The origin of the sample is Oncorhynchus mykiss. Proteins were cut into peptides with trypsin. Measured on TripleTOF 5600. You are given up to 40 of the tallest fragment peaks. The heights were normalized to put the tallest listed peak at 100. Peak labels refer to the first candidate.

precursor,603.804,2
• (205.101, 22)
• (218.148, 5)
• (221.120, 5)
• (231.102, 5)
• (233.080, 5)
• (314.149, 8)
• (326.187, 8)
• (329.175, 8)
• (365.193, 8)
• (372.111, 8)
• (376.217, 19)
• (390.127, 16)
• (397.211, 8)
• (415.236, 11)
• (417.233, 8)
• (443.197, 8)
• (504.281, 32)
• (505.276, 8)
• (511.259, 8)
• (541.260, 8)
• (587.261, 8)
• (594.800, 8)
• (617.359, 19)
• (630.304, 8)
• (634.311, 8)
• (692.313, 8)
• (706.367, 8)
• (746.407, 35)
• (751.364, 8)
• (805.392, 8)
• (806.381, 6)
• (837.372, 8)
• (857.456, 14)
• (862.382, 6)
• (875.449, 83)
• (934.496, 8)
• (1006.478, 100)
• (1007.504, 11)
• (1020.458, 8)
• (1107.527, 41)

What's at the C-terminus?
Lysine, written K.

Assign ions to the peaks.
ion	m/z
y_2 +AK	218.148
y_4 +SA	376.217
y_5 +Q	504.281
y_6 +I	617.359
y_7 +E	746.407
y_8 +E	875.449
y_9 +M	1006.478
y_10 +T	1107.527
y_7-NH3(2+)	365.193
b_3-H2O	314.149
b_4-H2O	443.197
parent-H2O(2+)	594.800

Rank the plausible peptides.
1. VTMEEIQSAAK	0.99

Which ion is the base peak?
At m/z 1006.478 the ion is y_9, which denotes the last 9 residues (MEEIQSAAK), charge 1+.

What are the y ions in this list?
y2, y4, y5, y6, y7, y8, y9 and y10.